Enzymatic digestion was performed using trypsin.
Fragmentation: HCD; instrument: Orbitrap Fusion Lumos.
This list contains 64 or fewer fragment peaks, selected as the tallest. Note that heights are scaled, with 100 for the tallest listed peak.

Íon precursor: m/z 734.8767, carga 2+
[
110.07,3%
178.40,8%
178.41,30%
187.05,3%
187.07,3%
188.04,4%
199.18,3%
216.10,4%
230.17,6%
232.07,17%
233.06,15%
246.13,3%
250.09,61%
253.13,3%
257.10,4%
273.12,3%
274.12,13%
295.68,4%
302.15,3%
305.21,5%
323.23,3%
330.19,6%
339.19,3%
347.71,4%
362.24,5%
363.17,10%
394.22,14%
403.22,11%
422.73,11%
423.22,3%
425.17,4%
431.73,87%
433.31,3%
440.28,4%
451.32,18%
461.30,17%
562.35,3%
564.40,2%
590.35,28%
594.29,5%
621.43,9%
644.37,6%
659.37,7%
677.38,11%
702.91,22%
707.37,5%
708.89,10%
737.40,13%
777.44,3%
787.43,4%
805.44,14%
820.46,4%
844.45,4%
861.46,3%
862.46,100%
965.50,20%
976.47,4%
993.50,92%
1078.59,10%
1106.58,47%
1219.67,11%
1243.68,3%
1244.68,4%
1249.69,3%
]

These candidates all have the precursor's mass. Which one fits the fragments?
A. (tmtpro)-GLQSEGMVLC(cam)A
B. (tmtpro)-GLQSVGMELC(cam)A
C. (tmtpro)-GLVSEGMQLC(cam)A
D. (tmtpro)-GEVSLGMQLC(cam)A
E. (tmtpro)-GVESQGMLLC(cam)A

Option E.

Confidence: near certain
Peaks accounted for:
216.10: internal-SQ
232.07: y2-H2O
246.13: internal-LC(cam)-CO
250.09: y2
273.12: internal-SQG
274.12: internal-LC(cam)
302.15: internal-GML
305.21: cleaved tag
362.24: b1
363.17: y3
433.31: a2
461.30: b2
562.35: a3
590.35: b3
659.37: b4-H2O
677.38: b4
777.44: a5
787.43: b5-H2O
805.44: b5
844.45: b6-H2O
862.46: b6
965.50: a7
976.47: b7-NH3
993.50: b7
1078.59: a8
1106.58: b8
1219.67: b9